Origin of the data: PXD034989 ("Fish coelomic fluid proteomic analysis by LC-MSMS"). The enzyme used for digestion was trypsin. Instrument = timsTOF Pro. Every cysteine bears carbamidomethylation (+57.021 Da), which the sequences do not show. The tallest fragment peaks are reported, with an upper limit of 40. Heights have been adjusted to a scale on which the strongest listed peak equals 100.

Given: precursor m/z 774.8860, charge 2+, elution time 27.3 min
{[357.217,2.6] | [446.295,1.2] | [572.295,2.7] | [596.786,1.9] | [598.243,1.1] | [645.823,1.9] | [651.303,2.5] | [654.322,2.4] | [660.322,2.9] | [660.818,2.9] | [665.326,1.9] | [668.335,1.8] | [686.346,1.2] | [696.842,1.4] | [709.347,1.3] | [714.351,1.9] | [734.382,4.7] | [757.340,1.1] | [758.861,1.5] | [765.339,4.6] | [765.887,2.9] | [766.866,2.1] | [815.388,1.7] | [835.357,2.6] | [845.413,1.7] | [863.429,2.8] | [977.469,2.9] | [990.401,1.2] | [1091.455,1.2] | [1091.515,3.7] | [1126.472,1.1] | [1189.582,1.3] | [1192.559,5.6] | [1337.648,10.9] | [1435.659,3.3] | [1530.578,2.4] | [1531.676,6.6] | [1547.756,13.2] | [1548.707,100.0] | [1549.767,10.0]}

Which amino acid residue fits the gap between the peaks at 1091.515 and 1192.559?
The spacing comes out at 101.044. That corresponds to threonine (T), residue mass 101.048.

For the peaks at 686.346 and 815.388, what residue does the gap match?
The gap equals 129.042 and corresponds to glutamate (E), which has a residue mass of 129.043.

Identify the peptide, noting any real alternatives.
* LSGVTNNECQTVVK | 0.99

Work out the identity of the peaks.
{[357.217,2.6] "b4+" | [446.295,1.2] "y4+" | [572.295,2.7] "b6+" | [596.786,1.9] "y10++" | [598.243,1.1] "unassigned" | [645.823,1.9] "unassigned" | [651.303,2.5] "unassigned" | [654.322,2.4] "unassigned" | [660.322,2.9] "unassigned" | [660.818,2.9] "unassigned" | [665.326,1.9] "unassigned" | [668.335,1.8] "b7-H2O+" | [686.346,1.2] "b7+" | [696.842,1.4] "unassigned" | [709.347,1.3] "y13-H2O++" | [714.351,1.9] "unassigned" | [734.382,4.7] "y6+" | [757.340,1.1] "unassigned" | [758.861,1.5] "unassigned" | [765.339,4.6] "unassigned" | [765.887,2.9] "precursor-H2O++" | [766.866,2.1] "unassigned" | [815.388,1.7] "b8+" | [835.357,2.6] "unassigned" | [845.413,1.7] "y7-H2O+" | [863.429,2.8] "y7+" | [977.469,2.9] "y8+" | [990.401,1.2] "unassigned" | [1091.455,1.2] "unassigned" | [1091.515,3.7] "y9+" | [1126.472,1.1] "unassigned" | [1189.582,1.3] "unassigned" | [1192.559,5.6] "y10+" | [1337.648,10.9] "unassigned" | [1435.659,3.3] "y13+" | [1530.578,2.4] "unassigned" | [1531.676,6.6] "unassigned" | [1547.756,13.2] "unassigned" | [1548.707,100.0] "unassigned" | [1549.767,10.0] "unassigned"}